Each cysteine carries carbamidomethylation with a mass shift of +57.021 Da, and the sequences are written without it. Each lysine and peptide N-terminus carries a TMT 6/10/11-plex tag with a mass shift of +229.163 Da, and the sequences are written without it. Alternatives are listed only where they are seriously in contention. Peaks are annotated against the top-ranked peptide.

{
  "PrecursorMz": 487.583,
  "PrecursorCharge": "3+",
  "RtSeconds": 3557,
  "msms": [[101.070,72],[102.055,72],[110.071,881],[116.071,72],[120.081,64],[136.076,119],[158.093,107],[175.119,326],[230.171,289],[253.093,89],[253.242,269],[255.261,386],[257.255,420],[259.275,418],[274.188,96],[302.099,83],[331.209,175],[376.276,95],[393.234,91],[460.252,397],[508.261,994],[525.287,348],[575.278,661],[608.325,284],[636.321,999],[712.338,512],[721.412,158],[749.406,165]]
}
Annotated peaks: 101.070: imm(Q), 102.055: imm(E), 110.071: imm(H), 136.076: imm(Y), 158.093: y1-NH3, 175.119: y1, 230.171: intact tag, 253.093: int. HD, 274.188: y2, 302.099: int. DEG, 331.209: y3, 393.234: b1, 460.252: y4, 508.261: b2, 575.278: y5, 608.325: a3, 636.321: b3, 712.338: y6, 721.412: a4, 749.406: b4
Suggested sequence: YDQIHDEGVR, probability 0.99
Modifications: only the fixed ones; Chemical formula: C60[13C]4H98N17[15N]O21; Monoisotopic mass: 1459.7258 Da; Bond coverage: 9 of 9; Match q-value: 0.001; Order not fixed by the main ion series: none

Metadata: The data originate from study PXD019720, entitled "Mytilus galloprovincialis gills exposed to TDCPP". organism=Mytilus galloprovincialis. The sample: run type: fraction series; material: gills; mixed conditions: control, solvent control (acetone) and TDCPP 10 µg/L at 7 and 28 days; extract: high pH reversed-phase peptide fraction; fraction: fraction 1. Peptides were generated by digestion with trypsin. MS/MS acquired on LTQ Orbitrap Elite.